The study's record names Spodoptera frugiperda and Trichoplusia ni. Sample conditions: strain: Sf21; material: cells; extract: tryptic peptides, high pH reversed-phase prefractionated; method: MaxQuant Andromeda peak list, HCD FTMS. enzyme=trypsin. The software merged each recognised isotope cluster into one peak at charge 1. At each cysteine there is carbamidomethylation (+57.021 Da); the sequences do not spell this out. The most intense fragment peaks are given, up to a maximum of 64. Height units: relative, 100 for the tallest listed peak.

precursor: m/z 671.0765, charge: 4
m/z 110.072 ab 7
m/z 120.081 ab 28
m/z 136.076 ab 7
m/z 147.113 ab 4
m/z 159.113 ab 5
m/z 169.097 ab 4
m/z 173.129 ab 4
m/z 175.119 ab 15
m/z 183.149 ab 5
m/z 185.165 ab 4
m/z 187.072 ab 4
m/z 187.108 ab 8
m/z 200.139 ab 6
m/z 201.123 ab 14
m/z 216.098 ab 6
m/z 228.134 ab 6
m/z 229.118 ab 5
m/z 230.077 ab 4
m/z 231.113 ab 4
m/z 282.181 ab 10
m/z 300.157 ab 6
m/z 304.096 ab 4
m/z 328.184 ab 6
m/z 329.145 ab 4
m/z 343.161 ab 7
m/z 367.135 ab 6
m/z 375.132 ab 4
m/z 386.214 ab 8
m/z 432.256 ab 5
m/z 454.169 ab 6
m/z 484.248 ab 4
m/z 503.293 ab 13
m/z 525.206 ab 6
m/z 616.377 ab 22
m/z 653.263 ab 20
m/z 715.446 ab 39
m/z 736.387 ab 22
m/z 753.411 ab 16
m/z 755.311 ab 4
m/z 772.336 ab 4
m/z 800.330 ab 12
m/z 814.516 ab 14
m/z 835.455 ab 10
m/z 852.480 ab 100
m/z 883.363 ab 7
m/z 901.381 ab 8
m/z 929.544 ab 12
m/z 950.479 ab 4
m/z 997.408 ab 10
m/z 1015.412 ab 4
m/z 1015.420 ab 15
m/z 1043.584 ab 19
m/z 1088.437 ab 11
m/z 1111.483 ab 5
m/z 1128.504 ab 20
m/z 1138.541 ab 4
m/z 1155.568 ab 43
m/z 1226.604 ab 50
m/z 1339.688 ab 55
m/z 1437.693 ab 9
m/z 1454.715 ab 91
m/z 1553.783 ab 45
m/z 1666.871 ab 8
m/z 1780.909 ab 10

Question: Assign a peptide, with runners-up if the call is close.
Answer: DNHSAQFTNLVDIAGMDVPNRPNR (prob. 0.99)

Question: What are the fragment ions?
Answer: 852.480 y7+, 1454.715 y13+, 1339.688 y12+, 1226.604 y11+, 1553.783 y14+, 1155.568 y10+, 120.081 imm. F, 736.387 y6-NH3+, 653.263 b6+, 1128.504 b10+, 753.411 y6+, 1015.420 b9+, 175.119 y1+, 201.123 internal DI-CO, 800.330 b7+, 997.408 b9-H2O+, 1780.909 y16+, 835.455 y7-NH3+, 386.214 y3+, 1666.871 y15+, 901.381 b8+, 110.072 imm. H, 883.363 b8-H2O+, 300.157 internal DIA, 328.184 internal LVD, 228.134 internal NL, 367.135 b3+, 216.098 internal TN, 525.206 b5+, 200.139 internal NL-CO, 454.169 b4+, 229.118 internal DI, 1111.483 b10-NH3+, 375.132 internal AGMD, 772.336 a7+, 230.077 b2+, 304.096 internal GMD, 950.479 y8-NH3+, 1138.541 y10-NH3+

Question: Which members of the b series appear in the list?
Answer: b2, b3, b4, b5, b6, b7, b8, b9 and b10.